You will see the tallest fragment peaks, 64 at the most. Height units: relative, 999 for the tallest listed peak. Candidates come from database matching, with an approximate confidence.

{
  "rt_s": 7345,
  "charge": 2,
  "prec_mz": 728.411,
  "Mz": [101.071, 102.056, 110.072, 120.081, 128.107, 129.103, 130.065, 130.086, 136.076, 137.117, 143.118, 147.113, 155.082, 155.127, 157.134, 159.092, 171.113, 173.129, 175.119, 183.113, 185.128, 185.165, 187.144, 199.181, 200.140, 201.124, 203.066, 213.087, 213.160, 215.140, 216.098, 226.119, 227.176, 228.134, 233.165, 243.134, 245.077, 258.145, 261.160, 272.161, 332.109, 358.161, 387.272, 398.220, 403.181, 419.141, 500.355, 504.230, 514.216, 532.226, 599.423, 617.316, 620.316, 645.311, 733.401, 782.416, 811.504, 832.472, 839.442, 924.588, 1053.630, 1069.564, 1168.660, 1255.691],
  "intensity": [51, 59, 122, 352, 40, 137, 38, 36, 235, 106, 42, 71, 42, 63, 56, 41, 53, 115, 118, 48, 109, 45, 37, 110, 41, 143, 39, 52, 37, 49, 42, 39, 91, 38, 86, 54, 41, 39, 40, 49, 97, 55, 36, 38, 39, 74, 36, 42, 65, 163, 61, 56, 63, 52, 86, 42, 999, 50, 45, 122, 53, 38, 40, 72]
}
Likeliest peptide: LSSDEIPDVILVR
Chance of being right: 99%
Could also be: none close
Calculated mass: 1454.7981 Da | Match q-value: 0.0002 | Protein match: 60S ribosomal export protein NMD3 (Nmd3, Q9UB80) | Species: Drosophila melanogaster | Neutral mass: 1454.807 Da | Order taken from the database: L1-S2, P7-D8, L11-V12
What each peak is: 102.056: immonium E, 173.129: a_2, 175.119: y_1, 183.113: b_2-18, 201.124: b_2, 332.109: int. SDE, 358.161: int. DEI, 387.272: y_3, 403.181: b_4, 419.141: int. SSDE, 500.355: y_4, 504.230: a_5, 514.216: b_5-18, 532.226: b_5, 599.423: y_5, 617.316: a_6, 645.311: b_6, 811.504: y_7, 924.588: y_8, 1053.630: y_9, 1168.660: y_10, 1255.691: y_11

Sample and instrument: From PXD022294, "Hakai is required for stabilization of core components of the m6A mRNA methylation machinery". This one is from Drosophila melanogaster. Experimental condition: strain: S2R+; material: cells; silac mix: Hakai knockdown (heavy) vs lacZ control knockdown (light), forward. Protein cleavage by trypsin. Mass spectrometer Q Exactive Plus, fragmentation HCD.